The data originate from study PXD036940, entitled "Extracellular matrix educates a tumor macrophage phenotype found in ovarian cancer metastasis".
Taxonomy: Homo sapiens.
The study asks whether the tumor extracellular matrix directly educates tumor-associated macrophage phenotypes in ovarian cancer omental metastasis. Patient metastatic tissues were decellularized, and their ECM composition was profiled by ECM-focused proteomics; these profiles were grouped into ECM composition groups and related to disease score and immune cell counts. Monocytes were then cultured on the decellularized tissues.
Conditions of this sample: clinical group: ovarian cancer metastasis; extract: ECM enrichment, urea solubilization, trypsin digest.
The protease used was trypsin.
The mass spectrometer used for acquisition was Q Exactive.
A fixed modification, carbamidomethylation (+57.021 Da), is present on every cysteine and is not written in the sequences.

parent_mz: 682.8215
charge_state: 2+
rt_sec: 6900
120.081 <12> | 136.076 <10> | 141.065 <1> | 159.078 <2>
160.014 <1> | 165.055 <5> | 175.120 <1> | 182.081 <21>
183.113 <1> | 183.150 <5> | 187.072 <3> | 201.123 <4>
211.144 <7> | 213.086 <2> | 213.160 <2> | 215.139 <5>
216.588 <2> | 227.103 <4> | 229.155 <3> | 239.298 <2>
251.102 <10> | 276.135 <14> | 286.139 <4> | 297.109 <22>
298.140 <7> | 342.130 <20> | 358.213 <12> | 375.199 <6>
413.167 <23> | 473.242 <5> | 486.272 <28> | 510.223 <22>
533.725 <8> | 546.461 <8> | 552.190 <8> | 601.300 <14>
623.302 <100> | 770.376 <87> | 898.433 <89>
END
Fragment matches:
* 182.081 = y1 +Y
* 297.109 = y2 +D
* 213.086 = b2 +DP
* 342.130 = b3 +E
* 413.167 = b4 +A
* 510.223 = b5 +P
* 623.302 = b6 +I
* 770.376 = b7 +F
* 898.433 = b8 +Q
* 159.078 = int(AD-CO)
* 183.150 = int(PI-CO)
* 187.072 = int(AD)
* 211.144 = int(PI)
* 227.103 = int(PE)
* 276.135 = int(FQ)
* 286.139 = int(VAD)
* 298.140 = int(PEA)
* 358.213 = int(PIF)
* 486.272 = int(PIFQ)
* 120.081 = imm F
* 136.076 = imm Y
Sequence: DPEAPIFQVADY
Probability correct: 99%
Other possibilities: none
Molecular formula: C63H89N13O21; Precursor mass error: -0.8 ppm; Backbone bonds with an ion: 9 of 11; Protein: Electron transfer flavoprotein subunit alpha, mitochondrial (ETFA, P13804); Species: Homo sapiens; Measured neutral mass: 1363.628 Da; Specificity: one end was not made by the enzyme; Order not fixed by the main ion series: D1-P2, V9-A10